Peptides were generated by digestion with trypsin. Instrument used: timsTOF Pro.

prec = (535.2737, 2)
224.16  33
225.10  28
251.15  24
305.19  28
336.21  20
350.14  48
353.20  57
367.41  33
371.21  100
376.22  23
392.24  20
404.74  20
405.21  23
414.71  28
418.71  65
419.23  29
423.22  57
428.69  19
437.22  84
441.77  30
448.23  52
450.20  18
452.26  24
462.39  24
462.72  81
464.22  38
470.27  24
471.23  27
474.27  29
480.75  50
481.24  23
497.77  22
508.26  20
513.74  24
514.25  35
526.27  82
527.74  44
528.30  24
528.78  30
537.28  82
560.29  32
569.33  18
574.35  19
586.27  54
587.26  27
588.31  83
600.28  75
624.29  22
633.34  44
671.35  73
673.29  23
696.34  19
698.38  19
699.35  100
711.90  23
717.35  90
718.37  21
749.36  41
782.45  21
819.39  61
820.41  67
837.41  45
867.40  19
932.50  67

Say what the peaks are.
371.21 is y3; 699.35 is b6; 437.22 is b4; 526.27 is parent-H2O^2; 600.28 is b5; 671.35 is a6; 932.50 is y8; 418.71 is b7^2; 819.39 is y7; 353.20 is y3-H2O; 350.14 is ADY internal; 633.34 is y5; 470.27 is y4; 251.15 is b2; 452.26 is y4-H2O

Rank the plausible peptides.
1. HLADYVHSK: 0.99